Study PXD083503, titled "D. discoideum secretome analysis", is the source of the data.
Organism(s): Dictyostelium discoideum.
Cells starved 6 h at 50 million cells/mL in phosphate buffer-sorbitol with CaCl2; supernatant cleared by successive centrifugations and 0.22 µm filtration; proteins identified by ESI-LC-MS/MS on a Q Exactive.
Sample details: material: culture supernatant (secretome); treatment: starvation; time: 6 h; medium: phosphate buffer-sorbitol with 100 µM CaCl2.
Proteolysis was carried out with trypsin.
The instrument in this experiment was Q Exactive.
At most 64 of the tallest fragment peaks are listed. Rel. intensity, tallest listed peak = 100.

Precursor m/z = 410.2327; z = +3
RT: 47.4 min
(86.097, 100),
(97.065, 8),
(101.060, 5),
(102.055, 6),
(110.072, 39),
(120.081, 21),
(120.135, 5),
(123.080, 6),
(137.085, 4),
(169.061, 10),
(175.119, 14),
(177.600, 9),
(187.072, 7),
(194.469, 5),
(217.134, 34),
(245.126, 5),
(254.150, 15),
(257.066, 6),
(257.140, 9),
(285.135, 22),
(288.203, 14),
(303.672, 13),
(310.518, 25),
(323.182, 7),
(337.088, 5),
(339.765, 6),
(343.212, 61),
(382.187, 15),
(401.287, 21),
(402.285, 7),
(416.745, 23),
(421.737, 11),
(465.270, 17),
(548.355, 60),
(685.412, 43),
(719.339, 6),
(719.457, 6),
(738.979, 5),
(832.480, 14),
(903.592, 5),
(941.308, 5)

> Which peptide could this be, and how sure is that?
1) EGIPFHFLLR	near certain

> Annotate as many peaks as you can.
86.097 [imm(L/I)], 343.212 [y5^2], 548.355 [y4], 685.412 [y5], 110.072 [imm(H)], 217.134 [internal-PF-28], 310.518 [y7^3], 416.745 [y6^2], 285.135 [internal-FH], 401.287 [y3], 120.081 [imm(F)], 465.270 [y7^2], 382.187 [internal-PFH], 832.480 [y6], 288.203 [y2], 175.119 [y1], 169.061 [b2-18], 257.140 [internal-FH-28], 187.072 [b2], 102.055 [a1], 245.126 [internal-PF]